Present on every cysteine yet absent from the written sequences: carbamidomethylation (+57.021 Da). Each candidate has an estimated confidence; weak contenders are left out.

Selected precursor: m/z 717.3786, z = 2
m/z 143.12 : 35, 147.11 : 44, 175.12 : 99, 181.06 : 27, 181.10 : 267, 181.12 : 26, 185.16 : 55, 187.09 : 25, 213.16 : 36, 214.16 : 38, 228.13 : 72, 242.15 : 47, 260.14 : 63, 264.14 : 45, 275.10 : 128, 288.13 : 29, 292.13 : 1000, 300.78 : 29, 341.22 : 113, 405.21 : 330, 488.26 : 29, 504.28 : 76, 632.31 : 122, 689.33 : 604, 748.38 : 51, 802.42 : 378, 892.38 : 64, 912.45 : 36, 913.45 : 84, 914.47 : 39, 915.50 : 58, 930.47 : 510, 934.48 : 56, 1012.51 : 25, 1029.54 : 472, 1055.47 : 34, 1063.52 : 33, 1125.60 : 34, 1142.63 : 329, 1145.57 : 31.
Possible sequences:
1. YQIVQIGGSNAQR (0.99)
Mods: none
Chemical formula: C61H100N20O20
Precursor error: +0.3 ppm
Share of listed intensity explained: 83%
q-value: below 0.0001
Stretches of unproven order: Y1-Q2, G8-S9, N10-Q12
Annotation:
y1+: 175.12
internal-IV-CO: 185.16
internal-IV: 213.16
internal-QI-CO: 214.16
internal-VQ: 228.13
internal-QI: 242.15
a2+: 264.14
b2-NH3+: 275.10
b2+: 292.13
internal-QIV: 341.22
b3+: 405.21
y4+: 488.26
b4+: 504.28
y6+: 632.31
y7+: 689.33
y8+: 802.42
y9-NH3+: 913.45
y9+: 930.47
y10-NH3+: 1012.51
y10+: 1029.54
y11-NH3+: 1125.60
y11+: 1142.63

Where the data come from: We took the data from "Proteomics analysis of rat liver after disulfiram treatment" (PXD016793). Sample source (organism): Rattus norvegicus. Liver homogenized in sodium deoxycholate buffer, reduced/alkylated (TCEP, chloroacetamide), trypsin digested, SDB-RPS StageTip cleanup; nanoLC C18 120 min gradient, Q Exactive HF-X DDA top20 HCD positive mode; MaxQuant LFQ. Sample details: strain: Sprague-Dawley; material: liver; treatment: disulfiram; dose: 100 mg/kg body weight; medium: standard diet; time: 12 weeks. The digestion used trypsin. Dissociation method: HCD.